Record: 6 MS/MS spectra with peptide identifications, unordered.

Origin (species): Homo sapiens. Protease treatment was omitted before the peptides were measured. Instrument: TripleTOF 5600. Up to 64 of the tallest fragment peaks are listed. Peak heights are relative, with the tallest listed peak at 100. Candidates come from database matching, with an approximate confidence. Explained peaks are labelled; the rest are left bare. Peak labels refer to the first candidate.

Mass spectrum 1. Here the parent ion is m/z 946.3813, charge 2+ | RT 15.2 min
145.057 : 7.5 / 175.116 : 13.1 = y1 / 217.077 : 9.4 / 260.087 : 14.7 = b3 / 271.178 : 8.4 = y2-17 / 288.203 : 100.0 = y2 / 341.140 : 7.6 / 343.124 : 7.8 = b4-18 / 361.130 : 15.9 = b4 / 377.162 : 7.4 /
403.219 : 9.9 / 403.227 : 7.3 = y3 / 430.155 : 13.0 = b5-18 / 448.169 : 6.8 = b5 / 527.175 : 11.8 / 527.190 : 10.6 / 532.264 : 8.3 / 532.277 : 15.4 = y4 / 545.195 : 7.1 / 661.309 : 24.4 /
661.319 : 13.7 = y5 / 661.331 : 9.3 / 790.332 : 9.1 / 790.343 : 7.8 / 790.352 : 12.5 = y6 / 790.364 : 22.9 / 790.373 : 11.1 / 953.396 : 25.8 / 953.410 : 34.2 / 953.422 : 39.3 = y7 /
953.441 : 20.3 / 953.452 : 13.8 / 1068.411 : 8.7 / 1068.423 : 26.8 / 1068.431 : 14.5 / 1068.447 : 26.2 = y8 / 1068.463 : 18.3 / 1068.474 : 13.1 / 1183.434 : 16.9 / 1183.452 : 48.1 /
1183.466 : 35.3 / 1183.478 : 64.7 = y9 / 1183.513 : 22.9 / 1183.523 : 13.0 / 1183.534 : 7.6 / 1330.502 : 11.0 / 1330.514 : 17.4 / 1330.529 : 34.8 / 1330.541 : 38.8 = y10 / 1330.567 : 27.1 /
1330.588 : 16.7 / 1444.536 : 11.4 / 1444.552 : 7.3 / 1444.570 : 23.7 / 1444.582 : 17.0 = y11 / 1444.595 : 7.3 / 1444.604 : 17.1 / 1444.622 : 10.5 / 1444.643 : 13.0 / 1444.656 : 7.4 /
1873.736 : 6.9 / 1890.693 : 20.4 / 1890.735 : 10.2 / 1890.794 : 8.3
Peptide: SGDTSNFDDYEEEDIR
How sure: confident
Next best: none found
Formula: C77H110N20O36 | Error: +4.7 ppm | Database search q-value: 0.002 | Protein's organism: Homo sapiens

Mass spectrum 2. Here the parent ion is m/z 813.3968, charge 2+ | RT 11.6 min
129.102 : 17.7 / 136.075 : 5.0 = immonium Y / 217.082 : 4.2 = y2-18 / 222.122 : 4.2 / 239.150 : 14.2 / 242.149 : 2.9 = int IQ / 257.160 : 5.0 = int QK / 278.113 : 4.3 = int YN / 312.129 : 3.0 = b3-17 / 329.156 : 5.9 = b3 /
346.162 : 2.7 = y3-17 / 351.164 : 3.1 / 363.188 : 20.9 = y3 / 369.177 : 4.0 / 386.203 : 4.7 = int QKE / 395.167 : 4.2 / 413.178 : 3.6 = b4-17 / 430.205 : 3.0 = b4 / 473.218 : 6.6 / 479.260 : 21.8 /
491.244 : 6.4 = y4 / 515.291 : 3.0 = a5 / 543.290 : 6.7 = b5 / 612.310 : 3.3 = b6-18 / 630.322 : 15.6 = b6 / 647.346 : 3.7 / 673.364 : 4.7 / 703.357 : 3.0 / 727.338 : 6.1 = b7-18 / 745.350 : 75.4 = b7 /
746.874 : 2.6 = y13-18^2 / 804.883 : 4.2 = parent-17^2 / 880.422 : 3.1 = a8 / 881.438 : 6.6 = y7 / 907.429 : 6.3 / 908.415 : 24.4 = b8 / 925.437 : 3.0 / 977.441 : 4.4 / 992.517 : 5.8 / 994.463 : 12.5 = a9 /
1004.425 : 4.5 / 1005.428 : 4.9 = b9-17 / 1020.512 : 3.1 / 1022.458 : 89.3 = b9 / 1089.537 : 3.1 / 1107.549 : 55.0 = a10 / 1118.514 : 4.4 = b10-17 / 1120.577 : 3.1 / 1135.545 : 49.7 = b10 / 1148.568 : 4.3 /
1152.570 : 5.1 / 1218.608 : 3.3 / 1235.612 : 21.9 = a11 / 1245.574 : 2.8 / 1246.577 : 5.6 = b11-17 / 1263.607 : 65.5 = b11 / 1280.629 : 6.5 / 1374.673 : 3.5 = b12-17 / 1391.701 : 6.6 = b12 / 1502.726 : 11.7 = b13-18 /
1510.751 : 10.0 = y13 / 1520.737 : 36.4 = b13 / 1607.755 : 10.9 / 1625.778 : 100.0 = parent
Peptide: DGRTLSDYNIQKES
How sure: confident
Next best: none found
Formula: C67H108N20O27 | Error: +6.0 ppm | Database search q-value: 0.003

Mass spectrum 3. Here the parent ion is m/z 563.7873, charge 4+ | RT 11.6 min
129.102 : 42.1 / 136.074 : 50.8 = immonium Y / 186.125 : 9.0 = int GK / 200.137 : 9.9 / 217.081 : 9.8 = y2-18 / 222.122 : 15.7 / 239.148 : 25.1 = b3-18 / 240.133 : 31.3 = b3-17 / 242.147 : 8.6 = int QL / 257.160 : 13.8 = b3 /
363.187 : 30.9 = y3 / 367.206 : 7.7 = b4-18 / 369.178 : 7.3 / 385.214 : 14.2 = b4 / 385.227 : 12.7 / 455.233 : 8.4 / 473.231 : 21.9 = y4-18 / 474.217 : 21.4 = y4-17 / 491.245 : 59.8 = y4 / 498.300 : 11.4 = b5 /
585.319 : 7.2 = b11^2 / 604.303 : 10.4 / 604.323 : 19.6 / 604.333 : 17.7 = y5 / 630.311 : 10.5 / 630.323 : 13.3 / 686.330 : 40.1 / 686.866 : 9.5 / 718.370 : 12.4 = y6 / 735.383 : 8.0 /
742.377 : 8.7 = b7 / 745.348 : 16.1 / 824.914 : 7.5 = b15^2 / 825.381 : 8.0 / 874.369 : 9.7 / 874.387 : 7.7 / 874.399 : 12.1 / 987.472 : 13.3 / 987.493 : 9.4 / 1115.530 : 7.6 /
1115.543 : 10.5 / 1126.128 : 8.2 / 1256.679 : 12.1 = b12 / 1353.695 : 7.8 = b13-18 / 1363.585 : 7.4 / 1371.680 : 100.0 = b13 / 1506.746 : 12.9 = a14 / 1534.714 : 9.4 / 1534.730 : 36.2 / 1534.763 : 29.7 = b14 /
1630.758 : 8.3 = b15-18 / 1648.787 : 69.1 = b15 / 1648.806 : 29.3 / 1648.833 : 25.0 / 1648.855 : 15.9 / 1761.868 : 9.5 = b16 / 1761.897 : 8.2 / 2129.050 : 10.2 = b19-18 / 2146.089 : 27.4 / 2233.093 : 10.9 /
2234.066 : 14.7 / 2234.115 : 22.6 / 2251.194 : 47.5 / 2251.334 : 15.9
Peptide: AGKQLEDGRTLSDYNIQKES
How sure: confident
Next best: none found
Formula: C94H154N28O36 | Error: +5.3 ppm | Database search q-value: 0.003

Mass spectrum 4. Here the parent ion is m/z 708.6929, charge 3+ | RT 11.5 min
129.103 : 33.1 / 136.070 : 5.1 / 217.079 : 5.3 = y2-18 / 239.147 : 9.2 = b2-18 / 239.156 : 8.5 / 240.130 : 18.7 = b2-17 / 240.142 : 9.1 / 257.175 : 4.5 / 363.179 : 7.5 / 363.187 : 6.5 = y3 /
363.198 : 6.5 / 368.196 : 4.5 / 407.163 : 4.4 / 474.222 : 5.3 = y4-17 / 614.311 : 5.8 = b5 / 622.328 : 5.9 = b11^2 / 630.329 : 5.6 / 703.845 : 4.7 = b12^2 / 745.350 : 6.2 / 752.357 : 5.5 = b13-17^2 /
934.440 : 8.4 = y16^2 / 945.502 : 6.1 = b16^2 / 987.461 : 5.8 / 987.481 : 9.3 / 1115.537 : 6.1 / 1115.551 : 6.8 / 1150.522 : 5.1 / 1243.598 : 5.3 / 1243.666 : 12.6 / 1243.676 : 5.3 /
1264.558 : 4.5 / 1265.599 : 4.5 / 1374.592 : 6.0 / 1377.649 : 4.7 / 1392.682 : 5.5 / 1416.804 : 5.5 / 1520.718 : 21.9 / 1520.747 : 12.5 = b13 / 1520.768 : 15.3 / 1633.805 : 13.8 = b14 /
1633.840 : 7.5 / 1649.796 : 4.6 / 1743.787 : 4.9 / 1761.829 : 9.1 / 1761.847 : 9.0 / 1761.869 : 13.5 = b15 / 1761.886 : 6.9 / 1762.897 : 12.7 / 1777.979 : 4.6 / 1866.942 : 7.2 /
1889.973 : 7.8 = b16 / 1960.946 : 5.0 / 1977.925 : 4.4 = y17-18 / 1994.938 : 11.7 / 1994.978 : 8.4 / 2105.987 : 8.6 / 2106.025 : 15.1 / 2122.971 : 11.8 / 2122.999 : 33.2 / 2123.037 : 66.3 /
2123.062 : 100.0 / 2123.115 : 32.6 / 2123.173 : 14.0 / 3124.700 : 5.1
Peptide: KQLEDGRTLSDYNIQKES
How sure: probable
Next best: none found
Formula: C89H146N26O34 | Error: +3.5 ppm | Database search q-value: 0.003

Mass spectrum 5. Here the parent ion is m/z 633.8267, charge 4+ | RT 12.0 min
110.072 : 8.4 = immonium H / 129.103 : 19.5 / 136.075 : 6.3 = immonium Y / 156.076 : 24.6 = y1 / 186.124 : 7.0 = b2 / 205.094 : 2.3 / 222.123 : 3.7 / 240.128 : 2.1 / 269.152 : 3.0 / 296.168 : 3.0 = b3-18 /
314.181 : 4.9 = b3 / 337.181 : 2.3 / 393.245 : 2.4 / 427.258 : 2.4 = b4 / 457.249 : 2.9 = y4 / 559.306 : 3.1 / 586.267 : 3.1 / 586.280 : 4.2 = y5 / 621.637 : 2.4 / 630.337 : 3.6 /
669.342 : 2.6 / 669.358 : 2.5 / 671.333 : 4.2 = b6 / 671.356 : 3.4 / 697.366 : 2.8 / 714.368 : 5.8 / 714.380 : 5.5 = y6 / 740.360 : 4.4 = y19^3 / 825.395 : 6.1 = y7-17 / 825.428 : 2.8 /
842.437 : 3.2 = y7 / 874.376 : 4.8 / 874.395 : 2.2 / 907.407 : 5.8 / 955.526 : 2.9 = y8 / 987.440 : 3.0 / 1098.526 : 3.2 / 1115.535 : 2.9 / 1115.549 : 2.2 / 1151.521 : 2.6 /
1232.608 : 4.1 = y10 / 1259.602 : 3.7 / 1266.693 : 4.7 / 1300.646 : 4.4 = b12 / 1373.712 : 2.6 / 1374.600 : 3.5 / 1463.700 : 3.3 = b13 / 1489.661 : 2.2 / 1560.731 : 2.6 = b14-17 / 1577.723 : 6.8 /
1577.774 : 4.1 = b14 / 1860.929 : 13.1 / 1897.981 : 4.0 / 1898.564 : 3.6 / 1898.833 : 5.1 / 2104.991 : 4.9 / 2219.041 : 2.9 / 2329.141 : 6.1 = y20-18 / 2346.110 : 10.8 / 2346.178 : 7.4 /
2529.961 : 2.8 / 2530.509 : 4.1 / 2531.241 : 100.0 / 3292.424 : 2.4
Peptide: GKQLEDGRTLSDYNIQKESTLH
How sure: confident
Next best: none found
Formula: C107H174N32O39 | Error: +6.4 ppm | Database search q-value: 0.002

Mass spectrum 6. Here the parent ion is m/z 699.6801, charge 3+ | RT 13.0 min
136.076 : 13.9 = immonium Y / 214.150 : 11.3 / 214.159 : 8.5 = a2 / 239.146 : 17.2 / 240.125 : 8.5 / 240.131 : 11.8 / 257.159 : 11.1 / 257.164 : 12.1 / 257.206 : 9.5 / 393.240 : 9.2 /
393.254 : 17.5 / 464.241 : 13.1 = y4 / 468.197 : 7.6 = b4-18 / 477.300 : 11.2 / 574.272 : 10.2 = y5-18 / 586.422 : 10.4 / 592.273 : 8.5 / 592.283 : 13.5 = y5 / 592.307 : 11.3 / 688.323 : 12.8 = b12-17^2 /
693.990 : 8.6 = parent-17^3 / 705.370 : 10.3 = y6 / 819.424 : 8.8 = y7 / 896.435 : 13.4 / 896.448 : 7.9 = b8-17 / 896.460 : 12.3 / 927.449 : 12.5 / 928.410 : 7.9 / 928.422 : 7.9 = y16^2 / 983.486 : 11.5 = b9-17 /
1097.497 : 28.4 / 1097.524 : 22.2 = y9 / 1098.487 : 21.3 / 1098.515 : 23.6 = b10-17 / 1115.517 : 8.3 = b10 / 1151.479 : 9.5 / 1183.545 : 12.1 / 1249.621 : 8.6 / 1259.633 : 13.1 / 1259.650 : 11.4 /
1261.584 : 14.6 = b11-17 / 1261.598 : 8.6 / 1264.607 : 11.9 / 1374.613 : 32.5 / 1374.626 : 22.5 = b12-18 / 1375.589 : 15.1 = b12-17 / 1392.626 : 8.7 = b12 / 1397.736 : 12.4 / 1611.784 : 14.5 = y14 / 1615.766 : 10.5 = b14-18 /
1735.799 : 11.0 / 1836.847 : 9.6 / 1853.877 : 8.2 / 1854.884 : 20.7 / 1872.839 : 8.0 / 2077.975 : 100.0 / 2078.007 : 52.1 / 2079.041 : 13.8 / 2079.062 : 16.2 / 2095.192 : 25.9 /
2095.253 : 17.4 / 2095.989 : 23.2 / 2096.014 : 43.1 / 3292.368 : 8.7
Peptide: QLEDGRTLSDYNIQKEST
How sure: probable
Next best: none found
Formula: C87H141N25O35 | Error: +7.8 ppm | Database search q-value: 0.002